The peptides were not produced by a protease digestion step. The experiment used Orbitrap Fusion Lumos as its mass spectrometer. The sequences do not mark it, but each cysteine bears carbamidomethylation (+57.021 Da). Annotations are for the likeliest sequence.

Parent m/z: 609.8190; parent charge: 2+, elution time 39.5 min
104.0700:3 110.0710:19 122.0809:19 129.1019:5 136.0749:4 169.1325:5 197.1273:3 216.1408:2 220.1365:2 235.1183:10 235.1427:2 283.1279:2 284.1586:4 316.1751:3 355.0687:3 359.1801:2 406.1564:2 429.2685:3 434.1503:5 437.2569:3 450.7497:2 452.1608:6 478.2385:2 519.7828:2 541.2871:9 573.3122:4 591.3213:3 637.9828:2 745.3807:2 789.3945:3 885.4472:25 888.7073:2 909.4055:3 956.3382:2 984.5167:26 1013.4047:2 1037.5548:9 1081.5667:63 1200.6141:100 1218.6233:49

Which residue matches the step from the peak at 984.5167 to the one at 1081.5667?
They sit 97.0500 apart, and that matches proline (P) (residue mass 97.0528).

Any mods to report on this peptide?
None to report.

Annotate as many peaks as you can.
283.13 (y2 +TY), 885.45 (y7), 984.52 (y8 +V), 1081.57 (y9 +P), 541.29 (y9++), 235.12 (b2 +HP), 1037.55 (b9), 316.18 (b3-H2O), 1218.62 (prec), 169.13 (internal PV-CO), 197.13 (internal PV), 110.07 (imm. H), 136.07 (imm. Y)

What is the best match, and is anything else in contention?
HPVTMRTITY (confidence 0.99)